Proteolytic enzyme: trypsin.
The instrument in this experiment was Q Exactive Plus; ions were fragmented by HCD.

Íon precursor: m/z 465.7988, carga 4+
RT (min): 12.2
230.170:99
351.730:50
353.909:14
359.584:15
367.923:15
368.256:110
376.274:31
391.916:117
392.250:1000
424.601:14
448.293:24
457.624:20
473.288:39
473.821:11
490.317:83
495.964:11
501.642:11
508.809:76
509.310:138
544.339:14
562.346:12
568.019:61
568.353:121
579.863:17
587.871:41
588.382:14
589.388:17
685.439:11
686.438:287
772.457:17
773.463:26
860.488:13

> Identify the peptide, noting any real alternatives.
(tmt)-K(tmt)DK(tmt)DPVNK(tmt)
Reliability: firm

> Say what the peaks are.
392.25,b4³⁺
686.44,y4
230.17,cleaved tag
490.32,y2
351.73,b2²⁺
587.87,b4²⁺
473.29,y2-NH3
376.27,y1
457.62,b6³⁺
579.86,y6²⁺
589.39,y3
424.60,b5³⁺
353.91,b3³⁺

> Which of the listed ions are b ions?
b2, b3, b4, b5 and b6.

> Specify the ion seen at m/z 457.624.
m/z 457.624 = b6³⁺; the first 6 residues (KDKDPV), charge 3+.

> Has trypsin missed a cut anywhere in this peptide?
Cleavage was missed after K1 and K3, for a total of 2.